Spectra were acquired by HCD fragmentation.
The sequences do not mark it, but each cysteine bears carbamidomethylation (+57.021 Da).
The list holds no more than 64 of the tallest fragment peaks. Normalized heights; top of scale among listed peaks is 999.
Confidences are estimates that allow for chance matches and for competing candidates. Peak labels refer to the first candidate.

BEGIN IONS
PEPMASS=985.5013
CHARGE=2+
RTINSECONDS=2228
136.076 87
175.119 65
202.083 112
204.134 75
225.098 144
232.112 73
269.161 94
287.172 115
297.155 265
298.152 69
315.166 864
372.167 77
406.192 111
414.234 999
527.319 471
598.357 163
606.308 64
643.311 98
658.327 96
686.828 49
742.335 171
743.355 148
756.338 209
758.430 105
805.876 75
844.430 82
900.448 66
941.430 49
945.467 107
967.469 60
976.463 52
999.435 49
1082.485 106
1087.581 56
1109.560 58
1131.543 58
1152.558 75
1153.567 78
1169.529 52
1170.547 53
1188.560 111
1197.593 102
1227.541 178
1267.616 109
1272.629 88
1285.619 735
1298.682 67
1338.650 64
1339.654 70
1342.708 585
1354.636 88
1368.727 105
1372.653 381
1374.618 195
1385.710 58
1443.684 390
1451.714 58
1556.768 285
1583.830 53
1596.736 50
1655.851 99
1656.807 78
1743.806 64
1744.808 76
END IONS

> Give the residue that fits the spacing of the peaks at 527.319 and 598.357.
The residue matching the gap of 71.038 is alanine (A), residue mass 71.037.

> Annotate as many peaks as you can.
b4 at 414.234 | b3 at 315.166 | y12 at 1285.619 | b5 at 527.319 | y14 at 1443.684 | y13 at 1372.653 | y15 at 1556.768 | b3-H2O at 297.155 | b6 at 598.357 | internal HS at 225.098 | a3 at 287.172 | b2 at 202.083 | y4 at 406.192 | y11 at 1188.560 | y12-H2O at 1267.616 | y9 at 945.467 | y16 at 1655.851 | y12(2+) at 643.311 | y13-H2O at 1354.636 | y2 at 204.134 | y6 at 606.308 | b14 at 1451.714 | y10 at 1131.543 | y11-H2O at 1170.547 | y13(2+) at 686.828

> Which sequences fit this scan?
[Carbamyl]-GTIVLASPGWTTHSISDGK
Estimated probability: 0.99

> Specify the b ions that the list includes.
b2, b3, b4, b5, b6 and b14.

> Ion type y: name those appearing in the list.
y2, y4, y6, y9, y10, y11, y12, y13, y14, y15 and y16.

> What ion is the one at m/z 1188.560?
The m/z 1188.560 peak is y11, meaning the last 11 residues (GWTTHSISDGK), charge 1+.